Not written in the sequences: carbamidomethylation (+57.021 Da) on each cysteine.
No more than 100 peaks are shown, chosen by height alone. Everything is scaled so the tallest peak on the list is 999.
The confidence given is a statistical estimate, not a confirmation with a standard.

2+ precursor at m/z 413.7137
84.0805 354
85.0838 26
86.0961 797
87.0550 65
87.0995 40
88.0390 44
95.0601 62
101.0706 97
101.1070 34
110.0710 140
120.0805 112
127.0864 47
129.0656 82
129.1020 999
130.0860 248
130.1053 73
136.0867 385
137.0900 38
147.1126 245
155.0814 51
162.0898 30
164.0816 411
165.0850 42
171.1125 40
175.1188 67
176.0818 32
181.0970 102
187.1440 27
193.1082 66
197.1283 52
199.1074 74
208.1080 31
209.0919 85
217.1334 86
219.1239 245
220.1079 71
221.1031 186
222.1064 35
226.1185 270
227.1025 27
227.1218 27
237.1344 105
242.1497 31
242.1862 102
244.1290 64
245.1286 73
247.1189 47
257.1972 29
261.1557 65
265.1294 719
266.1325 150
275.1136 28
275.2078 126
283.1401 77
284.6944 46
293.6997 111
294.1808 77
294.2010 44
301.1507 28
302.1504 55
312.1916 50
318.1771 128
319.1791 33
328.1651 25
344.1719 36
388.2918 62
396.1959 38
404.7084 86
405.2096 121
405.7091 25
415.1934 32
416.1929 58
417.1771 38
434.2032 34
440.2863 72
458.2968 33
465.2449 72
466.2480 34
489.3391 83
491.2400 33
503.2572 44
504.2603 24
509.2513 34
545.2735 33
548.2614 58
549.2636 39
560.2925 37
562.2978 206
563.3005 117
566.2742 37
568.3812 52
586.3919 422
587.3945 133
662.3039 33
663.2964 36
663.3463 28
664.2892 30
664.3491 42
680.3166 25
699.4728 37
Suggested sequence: [+26.0157]-HTPFGNK, high, 90%
PTMs: an acetaldehyde adduct on the N-terminus
Precursor error: -0.6 ppm
Intensity explained: 52%
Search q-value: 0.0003
Protein's organism: Prevotella intermedia
Residues the ladder does not order: none
Identified fragments: 84.0805 [imm K-NH3], 85.0838 [imm K-NH3 13C], 87.0550 [imm N], 101.1070 [imm K], 110.0710 [imm H], 120.0805 [imm F], 129.1020 [y1-H2O], 130.0860 [y1-NH3], 130.1053 [y1-H2O 13C], 136.0867 [a1], 137.0900 [a1 13C], 147.1126 [y1], 164.0816 [b1], 165.0850 [b1 13C], 237.1344 [a2], 244.1290 [y2-NH3], 247.1189 [b2-H2O], 261.1557 [y2], 265.1294 [b2], 266.1325 [b2 13C], 301.1507 [y3-NH3], 302.1504 [int(PFG)], 318.1771 [y3], 319.1791 [y3 13C], 344.1719 [b3-H2O], 404.7084 [prec-H2O++], 416.1929 [int(PFGN)], 465.2449 [y4], 466.2480 [y4 13C], 491.2400 [b4-H2O], 509.2513 [b4], 545.2735 [y5-NH3], 548.2614 [b5-H2O], 549.2636 [b5-H2O 13C], 562.2978 [y5], 563.3005 [y5 13C], 566.2742 [b5], 662.3039 [b6-H2O], 663.3463 [y6], 680.3166 [b6]

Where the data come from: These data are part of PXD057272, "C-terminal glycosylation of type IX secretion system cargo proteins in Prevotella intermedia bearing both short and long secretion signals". Taxonomy: Prevotella intermedia ATCC 25611 = DSM 20706. Protease used: trypsin. Mass spectrometer: Orbitrap Fusion Lumos.